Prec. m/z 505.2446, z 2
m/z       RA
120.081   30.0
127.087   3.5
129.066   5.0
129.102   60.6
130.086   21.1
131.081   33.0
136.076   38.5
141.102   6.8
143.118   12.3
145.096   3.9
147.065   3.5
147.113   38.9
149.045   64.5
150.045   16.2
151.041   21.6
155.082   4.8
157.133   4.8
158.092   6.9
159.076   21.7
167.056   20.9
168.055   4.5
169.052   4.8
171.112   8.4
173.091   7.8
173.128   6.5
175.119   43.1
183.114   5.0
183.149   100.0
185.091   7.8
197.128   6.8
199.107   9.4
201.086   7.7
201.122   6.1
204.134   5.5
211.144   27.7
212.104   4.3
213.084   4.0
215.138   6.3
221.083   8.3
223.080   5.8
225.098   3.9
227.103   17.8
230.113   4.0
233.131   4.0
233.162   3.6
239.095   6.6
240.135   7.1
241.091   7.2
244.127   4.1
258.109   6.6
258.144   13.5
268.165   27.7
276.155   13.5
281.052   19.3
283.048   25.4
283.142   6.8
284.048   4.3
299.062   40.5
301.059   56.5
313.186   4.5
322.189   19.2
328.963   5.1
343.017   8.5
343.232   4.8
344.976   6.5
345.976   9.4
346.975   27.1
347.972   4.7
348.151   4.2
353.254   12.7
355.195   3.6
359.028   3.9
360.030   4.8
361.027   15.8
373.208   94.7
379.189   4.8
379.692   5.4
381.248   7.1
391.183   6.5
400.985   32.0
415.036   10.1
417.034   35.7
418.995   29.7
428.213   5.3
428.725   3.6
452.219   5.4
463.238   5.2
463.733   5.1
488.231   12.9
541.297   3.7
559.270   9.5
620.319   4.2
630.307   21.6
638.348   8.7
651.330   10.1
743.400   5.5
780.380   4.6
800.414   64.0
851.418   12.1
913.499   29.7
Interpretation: SAAEFLDEK 90%
Modified residues: none
Chemical formula: C44H68N10O17
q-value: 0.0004
Observed mass: 1008.475 Da
Order not fixed by the main ion series: S1-A2, F5-L6
Marked peaks:
- y1, 147.113
- y2, 276.155
- y3, 391.183
- y5, 651.330
- y6, 780.380
- y7, 851.418
- b2, 159.076
- b3, 230.113
- y1-18, 129.102
- y1-17, 130.086
- y2-18, 258.144
- y4-17^2, 244.127
- b3-18, 212.104
- a2, 131.081
- F immonium, 120.081

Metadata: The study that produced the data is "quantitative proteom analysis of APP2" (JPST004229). The sample under study is from Arabidopsis thaliana. Protease: trypsin. Fragmentation by HCD; spectra measured on Orbitrap Exploris 480.